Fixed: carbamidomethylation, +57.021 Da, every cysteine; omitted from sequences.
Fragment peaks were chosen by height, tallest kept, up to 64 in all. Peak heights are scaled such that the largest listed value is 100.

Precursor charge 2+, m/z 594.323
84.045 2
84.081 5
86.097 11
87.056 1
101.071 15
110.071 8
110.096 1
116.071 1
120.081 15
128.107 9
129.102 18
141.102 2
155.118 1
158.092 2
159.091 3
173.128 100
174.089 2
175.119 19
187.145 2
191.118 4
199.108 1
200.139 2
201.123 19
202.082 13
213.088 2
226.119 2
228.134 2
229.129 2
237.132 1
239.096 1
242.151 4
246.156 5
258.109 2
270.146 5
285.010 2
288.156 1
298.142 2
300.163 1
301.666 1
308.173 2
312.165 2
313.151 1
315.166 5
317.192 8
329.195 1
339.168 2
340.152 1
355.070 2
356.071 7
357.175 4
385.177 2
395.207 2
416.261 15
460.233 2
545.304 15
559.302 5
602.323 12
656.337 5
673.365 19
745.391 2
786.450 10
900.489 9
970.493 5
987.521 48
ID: TVSNLQEVAAR, probability 99%
Modifications: none
Formula: C49H86N16O18
Theoretical neutral mass: 1186.6306 Da
Backbone bonds with an ion: 9 of 10
Observed mass: 1186.631 Da
Assignments: immonium E-H2O (84.045) | immonium L/I (86.097) | immonium N (87.056) | immonium Q (101.071) | y1-NH3 (158.092) | a2 (173.128) | int(SN-CO) (174.089) | y1 (175.119) | int(NL-CO) (200.139) | b2 (201.123) | int(SN) (202.082) | int(NL) (228.134) | y2-NH3 (229.129) | int(LQ) (242.151) | y2 (246.156) | int(QE) (258.109) | b3-H2O (270.146) | b3 (288.156) | y3-NH3 (300.163) | int(SNL) (315.166) | y3 (317.192) | int(QEV-H2O) (339.168) | int(QEV) (357.175) | b4-NH3 (385.177) | y4 (416.261) | y5 (545.304) | y6-NH3 (656.337) | y6 (673.365) | y7 (786.450) | y8 (900.489) | y9-NH3 (970.493) | y9 (987.521)

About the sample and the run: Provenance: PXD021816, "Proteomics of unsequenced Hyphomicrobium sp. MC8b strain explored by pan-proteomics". The material is from Hyphomicrobium sp. MC8b. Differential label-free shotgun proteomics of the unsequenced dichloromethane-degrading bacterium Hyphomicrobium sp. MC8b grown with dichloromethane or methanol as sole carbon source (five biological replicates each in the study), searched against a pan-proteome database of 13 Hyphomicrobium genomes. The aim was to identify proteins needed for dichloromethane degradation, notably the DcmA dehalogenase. Recorded for this sample: strain: MC8b; material: cells; medium: mineral minimal medium; time: exponential phase; genome: PRJEB40967. Enzymatic digestion was performed using trypsin. Acquisition was done on Q Exactive HF.